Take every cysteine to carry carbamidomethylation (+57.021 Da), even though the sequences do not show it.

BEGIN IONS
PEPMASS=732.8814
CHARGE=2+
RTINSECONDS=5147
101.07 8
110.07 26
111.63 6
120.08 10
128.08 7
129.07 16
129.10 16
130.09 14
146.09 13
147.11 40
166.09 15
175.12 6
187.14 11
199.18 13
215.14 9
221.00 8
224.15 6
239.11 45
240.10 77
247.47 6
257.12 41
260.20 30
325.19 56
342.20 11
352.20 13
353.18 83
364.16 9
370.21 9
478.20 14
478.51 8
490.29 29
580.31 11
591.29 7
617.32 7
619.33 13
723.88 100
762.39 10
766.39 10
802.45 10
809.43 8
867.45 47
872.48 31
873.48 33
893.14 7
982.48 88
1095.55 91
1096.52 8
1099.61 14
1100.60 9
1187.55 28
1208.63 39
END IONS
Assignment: QQILDTFETEIK
Certainty: near certain
Formula: C65H105N15O23 | Theoretical neutral mass: 1463.7508 Da | Precursor error: -1.7 ppm | Bond coverage: 9 of 11 | Species: Bacillus subtilis | Measured neutral mass: 1463.748 Da | Order not shown by the fragments: T9-E10
Matched peaks: 147.11 = y1, 260.20 = y2, 490.29 = y4, 619.33 = y5, 766.39 = y6, 867.45 = y7, 982.48 = y8, 1095.55 = y9, 1208.63 = y10, 257.12 = b2, 370.21 = b3, 129.10 = y1-H2O, 130.09 = y1-NH3, 239.11 = b2-H2O, 240.10 = b2-NH3, 352.20 = b3-H2O, 353.18 = b3-NH3, 580.31 = b5-H2O, 1187.55 = b10-H2O, 101.07 = a1, 723.88 = parent-H2O^2, 342.20 = internal ILD, 120.08 = F immonium

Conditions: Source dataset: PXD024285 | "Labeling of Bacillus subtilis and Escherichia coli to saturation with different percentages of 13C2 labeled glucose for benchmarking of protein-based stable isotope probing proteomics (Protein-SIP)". The study covers Escherichia coli and Bacillus subtilis subsp. subtilis 6051-HGW. The sample: strain: ATCC 6051; material: cells; medium: Bacillus minimal medium with glucose; treatment: glucose-2-13C labeling; dose: 0% 13C2 glucose (natural abundance). Digestion enzyme: trypsin. Spectra were recorded on Q Exactive Plus using HCD fragmentation.